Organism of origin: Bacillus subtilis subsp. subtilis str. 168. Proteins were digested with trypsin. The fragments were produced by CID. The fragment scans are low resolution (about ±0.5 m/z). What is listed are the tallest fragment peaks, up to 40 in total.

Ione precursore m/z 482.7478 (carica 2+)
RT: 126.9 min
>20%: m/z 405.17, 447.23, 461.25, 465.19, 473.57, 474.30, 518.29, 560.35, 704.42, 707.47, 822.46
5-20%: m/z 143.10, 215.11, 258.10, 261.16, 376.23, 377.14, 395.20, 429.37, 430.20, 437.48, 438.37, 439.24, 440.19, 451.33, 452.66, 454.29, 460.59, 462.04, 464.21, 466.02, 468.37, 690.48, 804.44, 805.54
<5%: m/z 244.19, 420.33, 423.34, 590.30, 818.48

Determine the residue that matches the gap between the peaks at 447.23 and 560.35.
Measured gap 113.12 versus residue mass 113.08: a match to leucine or isoleucine (L/I).

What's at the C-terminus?
That is lysine (K).

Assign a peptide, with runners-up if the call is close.
[+43.0058]-VDFLWNK, 0.90

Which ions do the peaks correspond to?
  822.46 y6
  447.23 y3
  518.29 b4
  560.35 y4
  707.47 y5
  405.17 b3
  473.57 p-H2O 2+
  704.42 b5
  258.10 b2
  261.16 y2
  430.20 y3-NH3
  804.44 y6-H2O
  377.14 a3
  143.10 b1
  690.48 y5-NH3
  429.37 y3-H2O
  818.48 b6
  244.19 y2-NH3

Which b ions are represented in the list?
b1, b2, b3, b4, b5 and b6.